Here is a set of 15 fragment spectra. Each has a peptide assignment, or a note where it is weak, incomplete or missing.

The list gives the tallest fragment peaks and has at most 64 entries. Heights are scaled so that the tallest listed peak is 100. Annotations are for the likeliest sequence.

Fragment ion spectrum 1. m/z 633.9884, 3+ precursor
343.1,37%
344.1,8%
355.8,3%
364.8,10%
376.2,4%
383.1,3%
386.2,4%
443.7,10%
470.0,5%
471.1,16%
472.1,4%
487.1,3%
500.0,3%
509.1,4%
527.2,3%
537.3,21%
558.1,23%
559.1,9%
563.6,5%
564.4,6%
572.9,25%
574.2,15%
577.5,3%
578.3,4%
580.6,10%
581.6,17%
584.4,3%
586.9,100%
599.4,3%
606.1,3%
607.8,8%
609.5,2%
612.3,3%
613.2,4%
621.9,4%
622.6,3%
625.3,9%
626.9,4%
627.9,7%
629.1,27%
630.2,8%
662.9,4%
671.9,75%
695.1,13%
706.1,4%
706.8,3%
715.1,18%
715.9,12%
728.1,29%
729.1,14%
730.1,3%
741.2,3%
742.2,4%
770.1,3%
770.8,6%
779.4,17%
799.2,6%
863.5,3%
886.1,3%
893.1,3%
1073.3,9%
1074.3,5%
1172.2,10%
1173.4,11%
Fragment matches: 343.1 y3, 471.1 y4, 558.1 y5, 629.1 y6, 728.1 y7, 364.8 y7(2+), 564.4 y11(2+), 621.9 y12(2+), 487.1 b2, 1073.3 b8, 537.3 b8(2+), 1172.2 b9, 586.9 b9(2+), 671.9 b11(2+), 715.1 b12(2+), 779.4 b13(2+), 863.5 b15(2+), 472.1 y4 M+1, 559.1 y5 M+1, 630.2 y6 M+1, 729.1 y7 M+1, 1074.3 b8 M+1
Peptide matches:
1. (+229.16)-AWGNN(+0.98)QDGVVASQPAR (likely, 70%)
2. (+229.16)-AWGN(+0.98)NQDGVVASQPAR (unlikely, 20%)
3. (+229.16)-AWGNNQ(+0.98)DGVVASQPAR (unlikely, 5%)
These differ only in where the modification sits.

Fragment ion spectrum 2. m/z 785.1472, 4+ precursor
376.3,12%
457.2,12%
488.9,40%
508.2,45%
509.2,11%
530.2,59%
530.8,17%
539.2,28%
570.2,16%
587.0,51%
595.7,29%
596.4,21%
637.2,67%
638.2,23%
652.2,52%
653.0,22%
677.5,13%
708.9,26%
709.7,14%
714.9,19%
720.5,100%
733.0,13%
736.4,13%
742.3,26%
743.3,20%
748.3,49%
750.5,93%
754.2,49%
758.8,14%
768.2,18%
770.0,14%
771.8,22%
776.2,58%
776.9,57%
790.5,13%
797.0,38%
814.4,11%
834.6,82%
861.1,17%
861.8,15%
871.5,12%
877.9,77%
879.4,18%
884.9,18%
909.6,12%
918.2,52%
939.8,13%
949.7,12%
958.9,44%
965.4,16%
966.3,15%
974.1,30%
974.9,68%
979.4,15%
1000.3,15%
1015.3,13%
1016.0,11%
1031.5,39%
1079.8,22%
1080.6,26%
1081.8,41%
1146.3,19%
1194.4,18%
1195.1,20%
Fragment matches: 508.2 y3, 637.2 y4, 750.5 y5, 979.4 y7, 861.8 y13(2+), 918.2 y14(2+), 974.9 y15(2+), 1081.8 y17(2+), 1146.3 y18(2+), 736.4 b5, 488.9 b7(2+), 539.2 b8(2+), 595.7 b9(2+), 652.2 b10(2+), 708.9 b11(2+), 884.9 b14(2+), 958.9 b15(2+), 1016.0 b16(2+), 720.5 b17(3+), 754.2 b18(3+), 1195.1 b19(2+), 797.0 b19(3+), 834.6 b13(2+) or b20(3+), 509.2 y3 M+1, 638.2 y4 M+1
Peptide matches:
1. (+229.16)-HPNGTQ(-17.03)ETILLNHTFNETQIEWFR (possible, 50%)
2. (+229.16)-HPN(-17.03)GTQETILLNHTFNETQIEWFR (unlikely, 25%)
3. another sequence or form (unlikely, 25%)
These differ only in where the modification sits.

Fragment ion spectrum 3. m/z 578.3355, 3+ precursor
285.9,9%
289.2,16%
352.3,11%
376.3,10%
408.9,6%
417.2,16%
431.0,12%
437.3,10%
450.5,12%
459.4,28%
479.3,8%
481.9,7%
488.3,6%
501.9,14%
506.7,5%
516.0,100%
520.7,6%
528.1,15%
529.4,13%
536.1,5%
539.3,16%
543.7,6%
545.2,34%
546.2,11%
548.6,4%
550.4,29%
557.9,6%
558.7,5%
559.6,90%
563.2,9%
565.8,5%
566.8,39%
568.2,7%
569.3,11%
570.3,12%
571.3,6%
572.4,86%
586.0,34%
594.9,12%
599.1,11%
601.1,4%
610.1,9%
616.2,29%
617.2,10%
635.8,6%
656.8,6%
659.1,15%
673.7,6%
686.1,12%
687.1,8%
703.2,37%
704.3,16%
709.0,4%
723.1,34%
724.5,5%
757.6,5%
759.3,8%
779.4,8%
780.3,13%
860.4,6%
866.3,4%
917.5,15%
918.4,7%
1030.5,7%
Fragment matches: none
Peptide matches: none found

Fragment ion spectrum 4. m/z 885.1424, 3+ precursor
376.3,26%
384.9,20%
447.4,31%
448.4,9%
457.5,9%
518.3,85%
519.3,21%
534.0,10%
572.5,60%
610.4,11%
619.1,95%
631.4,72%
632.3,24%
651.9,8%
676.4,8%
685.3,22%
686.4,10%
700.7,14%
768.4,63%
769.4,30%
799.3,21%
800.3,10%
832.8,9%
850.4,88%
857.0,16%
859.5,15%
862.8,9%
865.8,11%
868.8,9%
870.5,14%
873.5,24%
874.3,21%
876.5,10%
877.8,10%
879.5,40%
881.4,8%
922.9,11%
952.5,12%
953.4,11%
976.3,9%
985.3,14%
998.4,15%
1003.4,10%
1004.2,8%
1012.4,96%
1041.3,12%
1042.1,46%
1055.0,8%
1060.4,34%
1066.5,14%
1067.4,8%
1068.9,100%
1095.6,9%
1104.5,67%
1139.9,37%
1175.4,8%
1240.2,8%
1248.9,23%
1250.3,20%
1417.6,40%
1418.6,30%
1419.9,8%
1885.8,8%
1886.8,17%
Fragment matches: 376.3 y1, 447.4 y2, 518.3 y3, 631.4 y4, 768.4 y5, 384.9 y5(2+), 881.4 y6, 952.5 y7, 1066.5 y8, 534.0 y8(2+), 676.4 y11(2+), 985.3 y16(2+), 1041.3 y17(2+), 457.5 b3, 572.5 b4, 685.3 b5, 799.3 b6, 1060.4 b8, 651.9 b10(2+), 1417.6 b11, 1885.8 b16, 1012.4 b17(2+), 1068.9 b18(2+), 1104.5 b19(2+), 1139.9 b20(2+), 619.1 y10(2+) or y15(3+), 877.8 y14(2+) or b15-18(2+), 448.4 y2 M+1, 519.3 y3 M+1, 632.3 y4 M+1, 686.4 b5 M+1, 769.4 y5 M+1, 800.3 b6 M+1, 1067.4 y8 M+1, 1418.6 b11 M+1
Peptide matches:
1. (+229.16)-GGIDINTC(+57.02)NQN(+0.98)GLNALHLAAK(+229.16) (probable, 95%)
Mods: a TMT 6/10/11-plex tag on the N-terminus, carbamidomethylation on C8, deamidation on N11 and a TMT 6/10/11-plex tag on K21
Backbone bonds with an ion: 15 of 20

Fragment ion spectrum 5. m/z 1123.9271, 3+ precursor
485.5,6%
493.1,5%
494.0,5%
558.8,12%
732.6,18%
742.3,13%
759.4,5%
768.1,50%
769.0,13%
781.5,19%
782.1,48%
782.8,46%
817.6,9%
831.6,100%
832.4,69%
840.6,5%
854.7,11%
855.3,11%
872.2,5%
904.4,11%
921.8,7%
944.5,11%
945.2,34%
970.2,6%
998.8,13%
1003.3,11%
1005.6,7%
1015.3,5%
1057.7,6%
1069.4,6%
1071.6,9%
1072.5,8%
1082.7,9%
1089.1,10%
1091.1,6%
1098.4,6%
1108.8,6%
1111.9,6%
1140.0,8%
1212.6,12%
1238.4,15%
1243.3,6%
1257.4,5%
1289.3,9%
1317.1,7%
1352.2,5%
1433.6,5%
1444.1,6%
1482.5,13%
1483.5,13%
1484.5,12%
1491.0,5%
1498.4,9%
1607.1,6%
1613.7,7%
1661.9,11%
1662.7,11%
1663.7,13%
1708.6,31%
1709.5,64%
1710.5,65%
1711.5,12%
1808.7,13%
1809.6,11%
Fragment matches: 1082.7 y7, 1482.5 y11, 1708.6 y13, 904.4 y14(2+), 558.8 b10(2+), 732.6 b13(2+), 782.1 b14(2+), 1661.9 b15, 831.6 b15(2+), 944.5 b17(2+), 1057.7 b19(2+), 1352.2 b25(2+), 1491.0 y26-18(2+), 1483.5 y11 M+1, 1662.7 b15 M+1
Peptide matches:
1. (+229.16)-AALAGGTTMIID(-18.01)HVVPEPESSLTEAYEK(+229.16) (unlikely, 25%)
2. (+229.16)-AALAGGT(-18.01)TMIIDHVVPEPESSLTEAYEK(+229.16) (unlikely, 5%)
3. (+229.16)-AALAGGTT(-18.01)MIIDHVVPEPESSLTEAYEK(+229.16) (unlikely, 5%)
4. another sequence or form (likely, 65%)
These differ only in where the modification sits.

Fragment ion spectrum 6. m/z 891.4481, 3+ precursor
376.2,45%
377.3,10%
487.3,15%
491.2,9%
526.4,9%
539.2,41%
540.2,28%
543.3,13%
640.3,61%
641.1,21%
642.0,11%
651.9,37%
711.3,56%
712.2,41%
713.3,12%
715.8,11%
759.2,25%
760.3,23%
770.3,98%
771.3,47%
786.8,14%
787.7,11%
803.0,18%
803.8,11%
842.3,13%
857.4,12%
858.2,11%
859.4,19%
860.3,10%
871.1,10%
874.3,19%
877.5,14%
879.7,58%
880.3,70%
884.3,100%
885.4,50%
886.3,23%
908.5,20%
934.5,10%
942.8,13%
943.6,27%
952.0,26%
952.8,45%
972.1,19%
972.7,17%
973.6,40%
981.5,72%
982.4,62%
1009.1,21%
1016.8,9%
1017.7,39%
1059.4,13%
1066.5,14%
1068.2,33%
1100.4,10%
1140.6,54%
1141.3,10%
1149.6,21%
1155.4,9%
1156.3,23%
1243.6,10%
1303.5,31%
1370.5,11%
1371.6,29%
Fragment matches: 376.2 y1, 539.2 y2, 640.3 y3, 711.3 y4, 1100.4 y7, 715.8 y10(2+), 952.0 y15(2+), 543.3 b3, 770.3 b5, 1243.6 b10, 1371.6 b11, 786.8 b13(2+), 981.5 b16(2+), 1016.8 b17(2+), 857.4 a6, 377.3 y1 M+1, 641.1 y3 M+1, 771.3 b5 M+1
Peptide matches:
1. (+229.16)-NAQNIN(+0.98)PSSSQNSQNFATYK(+229.16) (possible, 40%)
2. (+229.16)-NAQNINPSSSQN(+0.98)SQNFATYK(+229.16) (unlikely, 15%)
3. (+229.16)-NAQNINPSSSQNSQN(+0.98)FATYK(+229.16) (unlikely, 10%)
4. (+229.16)-NAQN(+0.98)INPSSSQNSQNFATYK(+229.16) (unlikely, 10%)
5. another sequence or form (unlikely, 25%)
These differ only in where the modification sits.

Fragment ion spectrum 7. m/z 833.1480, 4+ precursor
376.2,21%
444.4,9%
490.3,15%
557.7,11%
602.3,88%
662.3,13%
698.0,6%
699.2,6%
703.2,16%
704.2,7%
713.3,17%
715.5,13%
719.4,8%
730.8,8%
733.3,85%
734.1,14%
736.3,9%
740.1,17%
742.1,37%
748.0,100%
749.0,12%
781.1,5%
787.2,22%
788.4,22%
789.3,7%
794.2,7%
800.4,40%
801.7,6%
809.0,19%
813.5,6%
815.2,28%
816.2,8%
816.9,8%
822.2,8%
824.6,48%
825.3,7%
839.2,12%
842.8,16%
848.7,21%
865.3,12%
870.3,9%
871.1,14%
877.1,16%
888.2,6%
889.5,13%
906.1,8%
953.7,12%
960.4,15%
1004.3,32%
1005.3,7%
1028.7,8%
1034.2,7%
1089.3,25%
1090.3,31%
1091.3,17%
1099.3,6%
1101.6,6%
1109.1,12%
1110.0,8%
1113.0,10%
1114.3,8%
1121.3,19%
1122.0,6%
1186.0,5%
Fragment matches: 376.2 y1, 490.3 y2, 787.2 y5, 888.2 y6, 813.5 y12(2+), 953.7 y14(2+), 1004.3 y15(2+), 715.5 y16(3+), 1121.3 y17(2+), 748.0 y17(3+), 703.2 b4, 960.4 b6, 1089.3 b7, 662.3 b9(2+), 788.4 b11(2+), 1109.1 b16(2+), 602.3 y3-17, 704.2 b4 M+1
Peptide matches:
1. (+229.16)-MQVDQEEPHTEEQQQQPQTPAENK(+229.16) with a sodium ion in place of a proton (+21.982 Da); the site is not settled (probable, 90%)

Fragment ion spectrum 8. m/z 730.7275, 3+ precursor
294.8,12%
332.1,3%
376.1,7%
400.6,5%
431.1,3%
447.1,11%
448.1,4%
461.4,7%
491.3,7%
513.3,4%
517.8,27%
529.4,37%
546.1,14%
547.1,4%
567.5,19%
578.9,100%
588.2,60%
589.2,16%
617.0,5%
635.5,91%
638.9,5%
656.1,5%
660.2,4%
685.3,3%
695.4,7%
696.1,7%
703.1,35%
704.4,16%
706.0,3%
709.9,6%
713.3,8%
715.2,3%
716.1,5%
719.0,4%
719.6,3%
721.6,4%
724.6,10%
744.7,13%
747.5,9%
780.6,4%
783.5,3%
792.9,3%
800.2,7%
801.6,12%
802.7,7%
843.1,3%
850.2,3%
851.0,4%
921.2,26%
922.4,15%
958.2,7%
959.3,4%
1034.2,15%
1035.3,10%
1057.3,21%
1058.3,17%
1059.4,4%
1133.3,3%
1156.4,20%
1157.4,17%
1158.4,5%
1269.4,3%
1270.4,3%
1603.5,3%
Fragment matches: 376.1 y1, 588.2 y3, 294.8 y3(2+), 703.1 y4, 921.2 y5, 1034.2 y6, 517.8 y6(2+), 1133.3 y7, 709.9 y10(2+), 843.1 b7, 958.2 b8, 1057.3 b9, 529.4 b9(2+), 1156.4 b10, 578.9 b10(2+), 1269.4 b11, 635.5 b11(2+), 744.7 b12(2+), 850.2 b14(2+), 685.3 y4-18, 792.9 b13-18(2+), 801.6 b13(2+) or y12-18(2+), 724.6 precursor-18(3+), 589.2 y3 M+1, 922.4 y5 M+1, 959.3 b8 M+1, 1035.3 y6 M+1, 1058.3 b9 M+1, 1157.4 b10 M+1
Peptide matches:
1. (+229.16)-IAVGSDADVVIW(+31.99)DPDK(+229.16) (probable, 90%)
Mods: a TMT 6/10/11-plex tag on the N-terminus, dioxidation on W12 and a TMT 6/10/11-plex tag on K16
Backbone bonds with an ion: 10 of 15

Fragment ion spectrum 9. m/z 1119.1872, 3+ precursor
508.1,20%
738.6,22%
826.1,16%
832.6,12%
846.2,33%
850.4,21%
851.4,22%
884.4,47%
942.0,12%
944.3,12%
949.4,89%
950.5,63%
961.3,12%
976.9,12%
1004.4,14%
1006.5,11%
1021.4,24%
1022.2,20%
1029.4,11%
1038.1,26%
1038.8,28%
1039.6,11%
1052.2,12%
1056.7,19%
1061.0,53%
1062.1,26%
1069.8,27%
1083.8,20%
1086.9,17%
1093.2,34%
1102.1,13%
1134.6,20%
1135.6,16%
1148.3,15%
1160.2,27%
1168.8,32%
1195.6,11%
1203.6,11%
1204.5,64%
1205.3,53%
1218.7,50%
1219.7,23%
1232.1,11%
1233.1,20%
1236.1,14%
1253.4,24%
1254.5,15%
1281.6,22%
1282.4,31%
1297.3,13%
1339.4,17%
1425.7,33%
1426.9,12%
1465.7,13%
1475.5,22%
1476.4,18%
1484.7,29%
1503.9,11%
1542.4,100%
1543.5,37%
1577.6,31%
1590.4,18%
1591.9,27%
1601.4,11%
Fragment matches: 1021.4 y8, 1134.6 y9, 1281.6 y10, 1475.5 y11, 884.4 y13(2+), 976.9 y15(2+), 1069.8 y17(2+), 1204.5 y20(2+), 1253.4 y21(2+), 508.1 b2, 850.4 b6, 949.4 b7, 1218.7 b10, 1038.1 b17(2+), 1232.1 b20(2+), 1004.4 y8-17, 950.5 b7 M+1, 1135.6 y9 M+1, 1219.7 b10 M+1, 1476.4 y11 M+1
Peptide matches:
1. (+229.16)-YDGATIVPGDQGADYQH(+57.02)FIQQC(+57.02)TDDVR (possible, 40%)
2. another sequence or form (possible, 60%)

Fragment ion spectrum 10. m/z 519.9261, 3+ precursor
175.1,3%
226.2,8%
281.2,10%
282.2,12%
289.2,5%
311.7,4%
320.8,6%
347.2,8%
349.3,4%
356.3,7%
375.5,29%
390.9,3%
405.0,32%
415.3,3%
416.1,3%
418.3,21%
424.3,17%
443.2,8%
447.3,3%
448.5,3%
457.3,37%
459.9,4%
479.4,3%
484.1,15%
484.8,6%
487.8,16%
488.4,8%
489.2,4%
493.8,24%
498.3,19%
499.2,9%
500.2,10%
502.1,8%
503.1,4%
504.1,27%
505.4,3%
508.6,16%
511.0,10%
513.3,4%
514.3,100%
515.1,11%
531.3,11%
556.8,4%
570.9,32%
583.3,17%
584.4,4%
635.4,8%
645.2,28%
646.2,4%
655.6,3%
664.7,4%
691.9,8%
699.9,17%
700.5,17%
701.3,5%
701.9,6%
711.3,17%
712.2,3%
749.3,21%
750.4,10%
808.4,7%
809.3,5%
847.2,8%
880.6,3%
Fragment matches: 175.1 y1, 289.2 y2, 418.3 y3, 531.3 y4, 645.2 y5, 847.2 y6, 459.9 y7(2+), 711.3 b5, 356.3 b5(2+), 457.3 b6(2+), 570.9 b8(2+), 635.4 b9(2+), 513.3 y4-18, 347.2 b5-18(2+), 424.3 b2 or y6(2+), 646.2 y5 M+1, 712.2 b5 M+1
Peptide matches:
1. (+229.16)-HGESAW(+15.99)NLENR (probable, 90%)
Mods: a TMT 6/10/11-plex tag on the N-terminus and oxidation on W6
Backbone bonds with an ion: 7 of 10

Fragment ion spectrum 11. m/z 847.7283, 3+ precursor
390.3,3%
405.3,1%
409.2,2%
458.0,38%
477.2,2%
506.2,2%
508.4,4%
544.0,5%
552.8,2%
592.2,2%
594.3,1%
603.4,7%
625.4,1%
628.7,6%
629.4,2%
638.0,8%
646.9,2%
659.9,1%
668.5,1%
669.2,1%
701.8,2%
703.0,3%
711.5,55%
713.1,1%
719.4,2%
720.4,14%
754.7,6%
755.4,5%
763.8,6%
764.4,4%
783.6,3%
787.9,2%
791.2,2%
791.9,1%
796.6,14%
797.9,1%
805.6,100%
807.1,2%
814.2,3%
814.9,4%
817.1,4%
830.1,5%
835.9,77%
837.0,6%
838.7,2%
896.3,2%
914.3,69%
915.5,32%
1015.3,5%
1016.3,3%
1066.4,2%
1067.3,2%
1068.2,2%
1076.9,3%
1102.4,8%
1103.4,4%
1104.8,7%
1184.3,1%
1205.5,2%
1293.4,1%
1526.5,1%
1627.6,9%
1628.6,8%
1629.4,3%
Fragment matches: 390.3 y3, 477.2 y4, 592.2 y5, 817.1 y7, 409.2 y7(2+), 914.3 y8, 458.0 y8(2+), 1015.3 y9, 508.4 y9(2+), 1102.4 y10, 1205.5 b10, 763.8 b13(2+), 1627.6 b14, 638.0 b11-18(2+), 711.5 b12-18(2+), 754.7 b13-18(2+), 805.6 b14-18(2+), 720.4 b12(2+) or y6, 1016.3 y9 M+1, 1103.4 y10 M+1, 1628.6 b14 M+1
Peptide matches:
1. (+229.16)-NN(+0.98)GSNNSSVTSFSTPPQDSSQR (likely, 65%)
2. (+229.16)-N(+0.98)NGSNNSSVTSFSTPPQDSSQR (unlikely, 30%)
These differ only in where the modification sits.

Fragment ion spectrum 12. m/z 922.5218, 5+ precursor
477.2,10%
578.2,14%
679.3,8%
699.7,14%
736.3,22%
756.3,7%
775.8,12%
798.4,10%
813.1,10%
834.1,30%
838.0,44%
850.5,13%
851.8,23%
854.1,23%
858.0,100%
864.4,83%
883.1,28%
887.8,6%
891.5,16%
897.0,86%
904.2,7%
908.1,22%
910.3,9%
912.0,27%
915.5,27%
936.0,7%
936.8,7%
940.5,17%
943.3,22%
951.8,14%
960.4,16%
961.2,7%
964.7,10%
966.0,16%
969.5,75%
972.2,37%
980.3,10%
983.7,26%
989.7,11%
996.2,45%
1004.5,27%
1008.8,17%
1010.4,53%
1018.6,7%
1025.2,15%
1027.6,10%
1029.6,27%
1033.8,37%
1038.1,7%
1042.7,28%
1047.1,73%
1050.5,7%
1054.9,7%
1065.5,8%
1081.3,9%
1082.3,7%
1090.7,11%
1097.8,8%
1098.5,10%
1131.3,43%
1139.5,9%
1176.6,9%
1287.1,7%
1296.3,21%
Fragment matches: none
Peptide matches: none found

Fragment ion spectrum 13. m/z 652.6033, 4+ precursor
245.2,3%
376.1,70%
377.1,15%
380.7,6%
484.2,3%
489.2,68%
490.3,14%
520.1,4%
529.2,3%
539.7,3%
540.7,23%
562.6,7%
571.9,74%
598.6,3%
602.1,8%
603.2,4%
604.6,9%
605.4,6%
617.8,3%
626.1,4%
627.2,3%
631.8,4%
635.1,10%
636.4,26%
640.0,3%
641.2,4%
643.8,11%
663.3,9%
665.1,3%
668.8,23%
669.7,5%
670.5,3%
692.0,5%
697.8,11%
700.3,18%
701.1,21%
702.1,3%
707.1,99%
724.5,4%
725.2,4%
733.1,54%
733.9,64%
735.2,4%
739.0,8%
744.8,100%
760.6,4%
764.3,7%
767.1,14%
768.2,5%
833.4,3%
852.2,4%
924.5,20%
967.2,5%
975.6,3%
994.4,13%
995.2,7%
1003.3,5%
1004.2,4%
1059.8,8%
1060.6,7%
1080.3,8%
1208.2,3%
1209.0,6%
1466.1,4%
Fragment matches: 376.1 y1, 489.2 y2, 245.2 y2(2+), 602.1 y3, 380.7 y5(2+), 571.9 y9(2+), 636.4 y10(2+), 700.3 y11(2+), 764.3 y12(2+), 529.2 b2, 852.2 b4, 967.2 b5, 1080.3 b6, 540.7 b6(2+), 604.6 b7(2+), 668.8 b8(2+), 733.1 b9(2+), 924.5 b13(2+), 1003.3 b15(2+), 1059.8 b16(2+), 641.2 y4-18, 994.4 b15-18(2+), 377.1 y1 M+1, 490.3 y2 M+1, 603.2 y3 M+1
Peptide matches:
1. (+229.16)-LWYC(+57.02)DLQQEPN(+0.98)GITGILK(+229.16) (probable, 95%)
Mods: a TMT 6/10/11-plex tag on the N-terminus, carbamidomethylation on C4, deamidation on N11 and a TMT 6/10/11-plex tag on K18
Backbone bonds with an ion: 11 of 17

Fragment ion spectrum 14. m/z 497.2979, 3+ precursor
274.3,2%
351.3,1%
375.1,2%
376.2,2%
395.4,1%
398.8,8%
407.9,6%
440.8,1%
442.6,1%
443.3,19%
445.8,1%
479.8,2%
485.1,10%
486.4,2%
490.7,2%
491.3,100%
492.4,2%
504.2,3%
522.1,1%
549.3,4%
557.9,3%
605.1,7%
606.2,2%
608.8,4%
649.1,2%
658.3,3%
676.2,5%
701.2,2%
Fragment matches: 375.1 y3, 504.2 y4, 605.1 y5, 676.2 y6, 701.2 b5, 407.9 b6(2+), 443.3 b7(2+), 608.8 b10(2+), 398.8 b6-18(2+), 549.3 b9-18(2+), 485.1 b8-18(2+) or b8-17(2+), 491.3 precursor-18(3+), 606.2 y5 M+1
Peptide matches:
1. (+229.16)-VSALTLATETVR (confident, 99%)
Mods: a TMT 6/10/11-plex tag on the N-terminus
Backbone bonds with an ion: 6 of 11

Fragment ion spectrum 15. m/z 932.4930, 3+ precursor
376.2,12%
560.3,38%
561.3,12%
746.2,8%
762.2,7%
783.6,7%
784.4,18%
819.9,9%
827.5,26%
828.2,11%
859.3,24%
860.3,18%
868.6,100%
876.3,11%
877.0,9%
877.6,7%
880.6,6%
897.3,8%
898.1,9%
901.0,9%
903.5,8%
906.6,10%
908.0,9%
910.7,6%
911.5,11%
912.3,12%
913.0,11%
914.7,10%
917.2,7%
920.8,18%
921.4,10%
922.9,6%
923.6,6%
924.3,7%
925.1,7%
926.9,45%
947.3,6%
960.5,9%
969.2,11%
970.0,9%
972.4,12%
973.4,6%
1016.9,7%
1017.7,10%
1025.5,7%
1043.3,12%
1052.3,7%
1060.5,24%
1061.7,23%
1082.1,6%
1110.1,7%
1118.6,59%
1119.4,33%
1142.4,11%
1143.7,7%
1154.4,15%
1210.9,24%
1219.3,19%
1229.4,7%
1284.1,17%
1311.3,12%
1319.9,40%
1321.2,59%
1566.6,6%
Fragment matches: 376.2 y1, 560.3 y3, 762.2 y5, 876.3 y6, 947.3 y7, 1060.5 y8, 1566.6 y13, 784.4 y13(2+), 827.5 y14(2+), 877.0 y15(2+), 912.3 y16(2+), 969.2 y17(2+), 1082.1 y19(2+), 1219.3 y21(2+), 746.2 b4, 859.3 b5, 972.4 b6, 1043.3 b7, 1142.4 b8, 1229.4 b9, 868.6 b14(2+), 960.5 b16(2+), 1017.7 b17(2+), 1118.6 b19(2+), 1154.4 b20(2+), 1210.9 b21(2+), 903.5 y16-18(2+), 561.3 y3 M+1, 973.4 b6 M+1
Peptide matches:
1. (+229.16)-ENC(+57.02)LILAVSPANSDLANSDALK(+229.16) and a sodium ion in place of a proton (+21.982 Da), position not fixed by the fragments (probable, 90%)

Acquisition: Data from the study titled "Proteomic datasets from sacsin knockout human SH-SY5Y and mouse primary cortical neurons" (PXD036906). organism=Mus musculus. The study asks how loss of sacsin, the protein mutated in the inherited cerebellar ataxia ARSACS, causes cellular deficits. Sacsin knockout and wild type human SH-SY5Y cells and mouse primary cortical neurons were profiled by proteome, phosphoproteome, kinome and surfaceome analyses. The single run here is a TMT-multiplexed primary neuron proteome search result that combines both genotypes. Enzyme: trypsin. Acquired with CID fragmentation. Fragment masses are of low resolution, good to about 0.5 m/z.